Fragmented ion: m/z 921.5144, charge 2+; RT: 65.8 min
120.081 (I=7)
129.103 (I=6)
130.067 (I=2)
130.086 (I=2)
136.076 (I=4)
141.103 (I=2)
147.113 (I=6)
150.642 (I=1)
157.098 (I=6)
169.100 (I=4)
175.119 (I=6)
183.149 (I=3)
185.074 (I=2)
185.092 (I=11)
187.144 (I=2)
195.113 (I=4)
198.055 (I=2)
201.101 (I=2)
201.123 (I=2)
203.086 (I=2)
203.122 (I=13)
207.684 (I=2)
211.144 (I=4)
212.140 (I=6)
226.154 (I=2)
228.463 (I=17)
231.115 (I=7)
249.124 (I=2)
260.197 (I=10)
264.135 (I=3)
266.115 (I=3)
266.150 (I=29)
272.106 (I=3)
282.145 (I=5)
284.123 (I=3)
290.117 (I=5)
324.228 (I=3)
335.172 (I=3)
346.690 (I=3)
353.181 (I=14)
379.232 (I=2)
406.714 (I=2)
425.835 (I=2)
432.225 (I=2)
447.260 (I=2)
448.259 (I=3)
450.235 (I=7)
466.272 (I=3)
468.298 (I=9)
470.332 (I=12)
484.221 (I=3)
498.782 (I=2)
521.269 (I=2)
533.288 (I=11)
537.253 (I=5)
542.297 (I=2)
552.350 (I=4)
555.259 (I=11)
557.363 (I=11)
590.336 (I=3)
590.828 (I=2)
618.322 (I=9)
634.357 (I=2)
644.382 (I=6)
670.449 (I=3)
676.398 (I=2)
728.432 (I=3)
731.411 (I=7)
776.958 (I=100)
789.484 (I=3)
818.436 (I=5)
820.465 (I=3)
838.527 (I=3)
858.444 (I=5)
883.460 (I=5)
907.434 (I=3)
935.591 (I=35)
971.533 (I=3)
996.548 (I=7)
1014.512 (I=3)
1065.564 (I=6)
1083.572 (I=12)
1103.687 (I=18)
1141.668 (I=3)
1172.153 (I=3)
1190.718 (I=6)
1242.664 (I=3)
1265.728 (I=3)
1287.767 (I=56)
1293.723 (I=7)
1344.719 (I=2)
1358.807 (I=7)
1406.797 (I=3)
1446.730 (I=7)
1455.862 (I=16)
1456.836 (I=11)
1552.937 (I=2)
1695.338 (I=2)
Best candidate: MASPPAPSPAPPAISPIIK, firm
Modified residues: none
Elemental formula: C85H140N20O23S
Backbone bonds with an ion: 14 of 18
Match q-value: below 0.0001
Source protein: Cdc42 effector protein 1 (CDC42EP1, Q00587)
Position in protein: 99-117
Species: Homo sapiens
Precursor neutral mass: 1841.014 Da
Peak identities: {"y1": 147.113, "y2": 260.197, "y4": 470.332, "y5": 557.363, "y6": 670.449, "y8": 838.527, "y9": 935.591, "y9^2": 468.298, "y11": 1103.687, "y11^2": 552.350, "y12": 1190.718, "y13": 1287.767, "y13^2": 644.382, "y14": 1358.807, "y15": 1455.862, "y15^2": 728.432, "y16": 1552.937, "y16^2": 776.958, "y17^2": 820.465, "b2": 203.086, "b3": 290.117, "b5": 484.221, "b6": 555.259, "b10": 907.434, "y1-H2O": 129.103, "y1-NH3": 130.086, "b2-H2O": 185.074, "b3-H2O": 272.106, "b6-H2O": 537.253, "int. SP-CO": 157.098, "int. PI-CO": 183.149, "int. SP": 185.092, "int. PP": 195.113, "int. IS": 201.123, "int. PI": 211.144, "int. SPP-H2O": 264.135, "int. PPA": 266.150, "int. SPP": 282.145, "int. PII": 324.228, "int. ASPP": 353.181, "int. PPAI": 379.232, "int. PPAPS": 450.235, "int. PAPSPA": 521.269}

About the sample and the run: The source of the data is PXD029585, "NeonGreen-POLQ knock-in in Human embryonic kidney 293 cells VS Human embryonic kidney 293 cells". Sample organism: Homo sapiens. Nuclear extracts (5 mg) immunoprecipitated with mNeonGreen-Trap magnetic agarose beads, on-bead trypsin/LysC digestion, C18 StageTip desalting; label-free nanoLC-MS/MS on Orbitrap Exploris 480. Sample details: strain: HEK-293T; material: nuclear extract; extract: mNeonGreen-Trap immunoprecipitation. Peptides were generated by digestion with trypsin. Note that the data were acquired on Orbitrap Exploris 480 with HCD fragmentation.